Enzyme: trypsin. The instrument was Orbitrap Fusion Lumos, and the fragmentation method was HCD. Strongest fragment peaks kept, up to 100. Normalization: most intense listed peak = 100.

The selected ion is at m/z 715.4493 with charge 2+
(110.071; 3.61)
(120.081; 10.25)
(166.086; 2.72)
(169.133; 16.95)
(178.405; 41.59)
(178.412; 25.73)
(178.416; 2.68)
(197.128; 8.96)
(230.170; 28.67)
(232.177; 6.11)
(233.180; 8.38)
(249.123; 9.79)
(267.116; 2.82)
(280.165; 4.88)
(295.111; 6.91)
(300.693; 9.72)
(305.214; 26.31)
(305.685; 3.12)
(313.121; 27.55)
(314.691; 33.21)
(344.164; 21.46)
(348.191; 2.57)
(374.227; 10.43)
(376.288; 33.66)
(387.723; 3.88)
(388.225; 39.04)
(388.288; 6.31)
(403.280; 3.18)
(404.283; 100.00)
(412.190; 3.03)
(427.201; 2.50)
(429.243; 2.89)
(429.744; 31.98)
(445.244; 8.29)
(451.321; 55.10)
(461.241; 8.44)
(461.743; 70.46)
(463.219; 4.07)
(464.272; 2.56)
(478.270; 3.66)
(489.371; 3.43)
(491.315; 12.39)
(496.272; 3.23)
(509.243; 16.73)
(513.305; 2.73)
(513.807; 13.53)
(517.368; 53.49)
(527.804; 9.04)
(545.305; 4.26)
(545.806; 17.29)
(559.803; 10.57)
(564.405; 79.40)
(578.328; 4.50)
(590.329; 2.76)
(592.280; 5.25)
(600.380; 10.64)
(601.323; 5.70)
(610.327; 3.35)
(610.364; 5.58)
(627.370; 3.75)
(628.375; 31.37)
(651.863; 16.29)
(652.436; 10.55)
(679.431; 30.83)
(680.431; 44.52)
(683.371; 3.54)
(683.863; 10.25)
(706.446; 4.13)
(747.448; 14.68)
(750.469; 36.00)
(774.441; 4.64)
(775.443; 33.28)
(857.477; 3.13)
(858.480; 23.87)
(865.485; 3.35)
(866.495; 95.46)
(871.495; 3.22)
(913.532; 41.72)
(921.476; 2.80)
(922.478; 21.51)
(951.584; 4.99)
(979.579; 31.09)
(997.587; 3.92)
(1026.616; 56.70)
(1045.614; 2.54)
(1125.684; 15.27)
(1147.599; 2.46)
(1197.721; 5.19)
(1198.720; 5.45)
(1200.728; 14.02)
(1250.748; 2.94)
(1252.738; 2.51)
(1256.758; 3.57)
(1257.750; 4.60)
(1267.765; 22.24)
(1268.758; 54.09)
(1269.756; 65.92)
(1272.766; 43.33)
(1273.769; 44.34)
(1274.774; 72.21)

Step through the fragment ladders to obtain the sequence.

The precursor at m/z 715.4493 with charge 2+ has a neutral mass of 1428.884 Da.

y series from the C-terminal end, starting value H2O + H+ (19.018):
y1 451.321: +432.303 = K(+304.21)
y2 564.405: +113.084 = L/I
y3 679.431: +115.026 = D
y4 750.469: +71.038 = A
y5 913.532: +163.063 = Y
y6 1026.616: +113.084 = L/I
Gap between the last y ion and the whole peptide (MH+): 403.28 = V with the terminal +304.21

Reading the b ions from the N-terminus, with a proton (1.007) as the start:
b1 404.283: +403.276 = V with the terminal +304.21
b2 517.368: +113.085 = L/I
b3 680.431: +163.063 = Y
b? 866.495: +186.064 = perhaps W, or A + D, or E + G (order unknown)
b? 979.579: +113.084 = L/I
From the final b ion to the whole peptide (MH+ minus water): 432.30 = K(+304.21)

Matched to (tmtpro)-VLYADIK(tmtpro), 1428.884 Da calc. The masses do not tell L from I, so that choice is not read from the ladders.

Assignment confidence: near certain
Peak assignments: [(451.321, "y(1)+"), (564.405, "y(2)+"), (679.431, "y(3)+"), (750.469, "y(4)+"), (913.532, "y(5)+"), (1026.616, "y(6)+"), (513.807, "y(6)++"), (404.283, "b(1)+"), (517.368, "b(2)+"), (680.431, "b(3)+"), (866.495, "b(5)+"), (979.579, "b(6)+"), (376.288, "a(1)+"), (489.371, "a(2)+"), (652.436, "a(3)+"), (951.584, "a(6)+"), (706.446, "precursor-H2O++"), (348.191, "internal-LYA"), (463.219, "internal-LYAD"), (305.214, "whole tag")]